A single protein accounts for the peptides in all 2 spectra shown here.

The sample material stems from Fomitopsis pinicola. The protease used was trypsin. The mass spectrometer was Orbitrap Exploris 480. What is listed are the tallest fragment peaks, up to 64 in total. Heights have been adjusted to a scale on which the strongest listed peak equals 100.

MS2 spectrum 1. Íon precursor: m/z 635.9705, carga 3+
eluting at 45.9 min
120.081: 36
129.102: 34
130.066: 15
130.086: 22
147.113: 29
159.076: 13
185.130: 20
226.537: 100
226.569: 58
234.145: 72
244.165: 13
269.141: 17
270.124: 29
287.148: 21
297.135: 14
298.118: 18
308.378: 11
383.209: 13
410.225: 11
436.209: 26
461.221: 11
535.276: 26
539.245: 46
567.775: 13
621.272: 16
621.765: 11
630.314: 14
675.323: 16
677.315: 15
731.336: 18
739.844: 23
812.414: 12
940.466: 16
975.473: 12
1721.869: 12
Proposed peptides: {"QWLESQGHEYIVSDSK": "99%"}
Fragment ions:
m/z 129.102: y_1-H2O
m/z 130.086: y_1-NH3
m/z 147.113: y_1
m/z 234.145: y_2
m/z 287.148: a_2
m/z 297.135: b_2-H2O
m/z 298.118: b_2-NH3
m/z 410.225: b_3-H2O
m/z 436.209: y_4
m/z 535.276: y_5
m/z 539.245: b_9-H2O^2
m/z 567.775: y_10^2
m/z 621.272: b_10-NH3^2
m/z 675.323: y_12^2
m/z 677.315: b_11-H2O^2
m/z 731.336: y_13-NH3^2
m/z 739.844: y_13^2
m/z 940.466: y_8

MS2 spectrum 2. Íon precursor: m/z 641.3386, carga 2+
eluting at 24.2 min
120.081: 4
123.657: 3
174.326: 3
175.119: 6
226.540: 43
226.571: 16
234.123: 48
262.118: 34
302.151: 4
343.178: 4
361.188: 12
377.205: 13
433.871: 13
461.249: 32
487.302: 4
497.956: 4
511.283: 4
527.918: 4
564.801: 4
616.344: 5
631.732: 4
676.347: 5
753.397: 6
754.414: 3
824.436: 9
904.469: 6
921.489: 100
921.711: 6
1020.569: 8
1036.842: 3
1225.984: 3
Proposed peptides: {"NFVPAHEQIAR": "99%"}
Fragment ions:
m/z 120.081: imm F
m/z 175.119: y_1
m/z 234.123: a_2
m/z 262.118: b_2
m/z 343.178: b_3-H2O
m/z 361.188: b_3
m/z 377.205: y_6^2
m/z 461.249: y_8^2
m/z 487.302: y_4
m/z 616.344: y_5
m/z 676.347: internal PAHEQI
m/z 753.397: y_6
m/z 824.436: y_7
m/z 904.469: y_8-NH3
m/z 921.489: y_8
m/z 1020.569: y_9

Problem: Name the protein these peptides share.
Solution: Formate dehydrogenase (FOMPIDRAFT_1168917, S8F027, Fomitopsis schrenkii).

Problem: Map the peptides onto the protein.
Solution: QWLESQGHEYIVSDSK (32-47), NFVPAHEQIAR (135-145).

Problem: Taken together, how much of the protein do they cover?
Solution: 8% coverage, from 27 of 358 residues.